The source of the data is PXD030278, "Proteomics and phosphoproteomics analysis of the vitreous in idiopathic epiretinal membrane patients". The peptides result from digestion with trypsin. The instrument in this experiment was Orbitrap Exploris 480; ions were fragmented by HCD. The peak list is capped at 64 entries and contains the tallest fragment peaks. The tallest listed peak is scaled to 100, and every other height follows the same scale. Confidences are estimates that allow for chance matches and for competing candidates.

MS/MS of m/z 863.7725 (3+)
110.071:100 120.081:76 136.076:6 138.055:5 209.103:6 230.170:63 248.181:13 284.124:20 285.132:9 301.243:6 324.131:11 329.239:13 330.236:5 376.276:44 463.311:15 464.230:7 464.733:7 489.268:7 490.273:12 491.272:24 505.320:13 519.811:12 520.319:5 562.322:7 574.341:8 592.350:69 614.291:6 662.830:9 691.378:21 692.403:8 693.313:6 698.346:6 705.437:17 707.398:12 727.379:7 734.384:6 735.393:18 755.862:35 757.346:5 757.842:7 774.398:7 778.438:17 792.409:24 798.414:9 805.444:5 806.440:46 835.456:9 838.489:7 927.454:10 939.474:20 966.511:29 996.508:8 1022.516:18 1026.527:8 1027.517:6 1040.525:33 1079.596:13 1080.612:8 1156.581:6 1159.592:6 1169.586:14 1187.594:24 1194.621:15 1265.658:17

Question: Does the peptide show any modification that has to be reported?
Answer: Yes, modified as follows: a TMT 6/10/11-plex tag on the N-terminus, carbamidomethylation on C13 and a TMT 6/10/11-plex tag on K18.

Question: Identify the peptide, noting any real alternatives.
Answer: [TMT6plex]-FNAETFTFHADIC[Carbamidomethyl]TLSEK[TMT6plex]
Probability: 99%

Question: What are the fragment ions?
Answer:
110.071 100 imm. H
120.081 76 imm. F
136.076 6 ?
138.055 5 ?
209.103 6 internal-HA
230.170 63 whole tag
248.181 13 ?
284.124 20 ?
285.132 9 internal-FH
301.243 6 ?
324.131 11 internal-HAD
329.239 13 ?
330.236 5 ?
376.276 44 y1
463.311 15 ?
464.230 7 ?
464.733 7 ?
489.268 7 ?
490.273 12 ?
491.272 24 ?
505.320 13 y2
519.811 12 ?
520.319 5 ?
562.322 7 b3
574.341 8 y3-H2O
592.350 69 y3
614.291 6 ?
662.830 9 b9^2
691.378 21 ?
692.403 8 ?
693.313 6 ?
698.346 6 b10^2
705.437 17 y4
707.398 12 ?
727.379 7 ?
734.384 6 ?
735.393 18 ?
755.862 35 b11^2
757.346 5 ?
757.842 7 ?
774.398 7 b5-H2O
778.438 17 ?
792.409 24 b5
798.414 9 ?
805.444 5 ?
806.440 46 ?
835.456 9 ?
838.489 7 ?
927.454 10 ?
939.474 20 b6
966.511 29 y6
996.508 8 ?
1022.516 18 b7-H2O
1026.527 8 ?
1027.517 6 ?
1040.525 33 b7
1079.596 13 y7
1080.612 8 ?
1156.581 6 ?
1159.592 6 a8
1169.586 14 b8-H2O
1187.594 24 b8
1194.621 15 y8
1265.658 17 y9

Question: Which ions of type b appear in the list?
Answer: b3, b5, b6, b7, b8, b9, b10 and b11.

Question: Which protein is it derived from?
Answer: Albumin (ALB, P02768), residues 526 to 543.